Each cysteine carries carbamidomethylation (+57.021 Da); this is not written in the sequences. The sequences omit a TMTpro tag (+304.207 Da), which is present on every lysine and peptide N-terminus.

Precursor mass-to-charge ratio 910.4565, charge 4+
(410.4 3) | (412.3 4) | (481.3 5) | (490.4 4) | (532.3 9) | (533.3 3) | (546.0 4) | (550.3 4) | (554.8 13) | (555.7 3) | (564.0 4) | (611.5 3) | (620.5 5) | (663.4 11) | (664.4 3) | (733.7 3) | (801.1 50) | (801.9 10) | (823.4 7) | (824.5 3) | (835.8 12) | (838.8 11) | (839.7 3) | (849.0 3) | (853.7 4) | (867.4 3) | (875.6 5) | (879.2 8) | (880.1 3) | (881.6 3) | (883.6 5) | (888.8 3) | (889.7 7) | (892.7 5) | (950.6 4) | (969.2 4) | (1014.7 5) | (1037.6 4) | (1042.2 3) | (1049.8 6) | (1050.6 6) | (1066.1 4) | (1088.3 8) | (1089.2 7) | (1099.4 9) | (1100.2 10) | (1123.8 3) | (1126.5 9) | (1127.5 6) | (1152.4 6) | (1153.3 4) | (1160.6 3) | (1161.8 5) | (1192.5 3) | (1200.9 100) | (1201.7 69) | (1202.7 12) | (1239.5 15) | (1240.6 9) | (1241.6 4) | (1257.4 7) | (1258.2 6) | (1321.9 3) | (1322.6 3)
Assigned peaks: 532.3 (y4), 879.2 (y14^2), 1088.3 (y18^2), 1200.9 (y21^2 +PGA), 801.1 (y21^3), 838.8 (y22^3 +L), 550.3 (b3 +SGT), 663.4 (b4 +I), 823.4 (b5 +C), 1126.5 (b8 +SSE), 1239.5 (b9 +L), 533.3 (y4+i), 664.4 (b4+i), 824.5 (b5+i), 1127.5 (b8+i), 1240.6 (b9+i)
Candidates, best first:
#1 SGTICSSELPGAFEAAGFHLNEHLYNMIIR (90%)
PTMs: only the fixed ones | Elemental formula: C155[13C]7H249N41[15N]2O48S2 | Calculated monoisotopic mass: 3637.7982 Da | Share of listed intensity explained: 46% | Backbone bonds with an ion: 8 of 29 | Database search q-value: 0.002 | Measured neutral mass: 3637.797 Da | Order not shown by the fragments: S1-T3, S6-E8, P10-A12, F13-A16, G17-N26, M27-R30

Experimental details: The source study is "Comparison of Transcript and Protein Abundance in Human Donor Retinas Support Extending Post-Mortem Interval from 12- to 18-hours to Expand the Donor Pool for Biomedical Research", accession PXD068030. The sample is from Homo sapiens. Experimental condition: material: retina (macular punch inferior to fovea); mixed in multiplex: post-mortem interval 12 h and 18 h, 7 donors; fraction: high pH fraction 31% acetonitrile. Enzymatic digestion was performed using trypsin. Setup: Orbitrap Eclipse, CID. Fragment m/z values are accurate only to about 0.5.